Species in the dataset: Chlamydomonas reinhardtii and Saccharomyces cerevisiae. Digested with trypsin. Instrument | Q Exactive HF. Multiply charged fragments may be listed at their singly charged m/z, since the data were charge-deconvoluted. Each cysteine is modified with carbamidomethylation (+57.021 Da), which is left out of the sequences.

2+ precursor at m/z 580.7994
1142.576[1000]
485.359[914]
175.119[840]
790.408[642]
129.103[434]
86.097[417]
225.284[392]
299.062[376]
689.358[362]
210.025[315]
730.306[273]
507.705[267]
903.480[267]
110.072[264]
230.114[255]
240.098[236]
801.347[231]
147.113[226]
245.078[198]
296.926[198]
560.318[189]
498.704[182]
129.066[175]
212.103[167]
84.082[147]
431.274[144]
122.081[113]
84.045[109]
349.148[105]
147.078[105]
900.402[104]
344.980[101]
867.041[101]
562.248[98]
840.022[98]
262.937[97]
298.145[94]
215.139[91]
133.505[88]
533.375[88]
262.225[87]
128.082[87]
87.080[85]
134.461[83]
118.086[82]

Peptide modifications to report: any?
No modifications to list.

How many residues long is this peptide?
Its length is 9 residues.

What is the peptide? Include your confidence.
- QELTEEQKR: secure, 99%

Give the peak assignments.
{"175.119": "y1", "431.274": "y3", "560.318": "y4", "689.358": "y5", "790.408": "y6", "240.098": "b2-H2O", "230.114": "a2", "84.045": "E-H2O immonium", "84.082": "K-NH3 immonium", "86.097": "L/I immonium"}

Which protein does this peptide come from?
Plasma membrane iron permease (FTR1, P40088, Saccharomyces cerevisiae), residues 344 to 352.

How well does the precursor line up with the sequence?
A theoretical m/z of 580.7989 puts the error at +0.8 ppm.

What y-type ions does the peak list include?
y1, y3, y4, y5 and y6.